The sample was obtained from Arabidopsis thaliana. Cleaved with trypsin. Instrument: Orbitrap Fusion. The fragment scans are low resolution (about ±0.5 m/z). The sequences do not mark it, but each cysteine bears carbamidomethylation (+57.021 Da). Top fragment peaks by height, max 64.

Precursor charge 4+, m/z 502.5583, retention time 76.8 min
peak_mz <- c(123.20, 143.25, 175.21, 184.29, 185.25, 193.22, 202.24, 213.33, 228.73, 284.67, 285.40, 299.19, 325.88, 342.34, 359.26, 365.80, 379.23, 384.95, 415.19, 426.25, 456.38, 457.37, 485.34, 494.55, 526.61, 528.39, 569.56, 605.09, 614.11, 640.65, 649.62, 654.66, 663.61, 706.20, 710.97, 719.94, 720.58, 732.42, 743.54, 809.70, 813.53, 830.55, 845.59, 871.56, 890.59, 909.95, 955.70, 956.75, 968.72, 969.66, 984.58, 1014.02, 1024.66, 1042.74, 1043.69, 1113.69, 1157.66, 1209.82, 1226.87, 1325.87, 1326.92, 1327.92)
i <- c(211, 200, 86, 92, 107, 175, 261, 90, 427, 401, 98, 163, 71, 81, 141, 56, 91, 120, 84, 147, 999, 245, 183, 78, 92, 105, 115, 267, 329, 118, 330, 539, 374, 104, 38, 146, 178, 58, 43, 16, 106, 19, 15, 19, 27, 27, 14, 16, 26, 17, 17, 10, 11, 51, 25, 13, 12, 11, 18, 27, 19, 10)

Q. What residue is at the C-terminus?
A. Arginine (R).

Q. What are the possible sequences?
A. LVELLLHHSPSVLIPALR
P(correct): 99%
Close rivals: n/a

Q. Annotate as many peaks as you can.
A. 175.21 is y1; 359.26 is y3; 456.38 is y4; 228.73 is y4++; 569.56 is y5; 285.40 is y5++; 213.33 is b2; 1042.74 is b9; 614.11 is b11++; 1325.87 is b12; 663.61 is b12++; 719.94 is b13++; 605.09 is b11-H2O++; 654.66 is b12-H2O++; 710.97 is b13-H2O++; 185.25 is a2; 457.37 is y4 isotope; 1043.69 is b9 isotope

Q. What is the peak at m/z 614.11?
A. For m/z 614.11, the assignment is b11++: the first 11 residues (LVELLLHHSPS), charge 2+.

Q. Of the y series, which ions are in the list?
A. y1, y3, y4 and y5.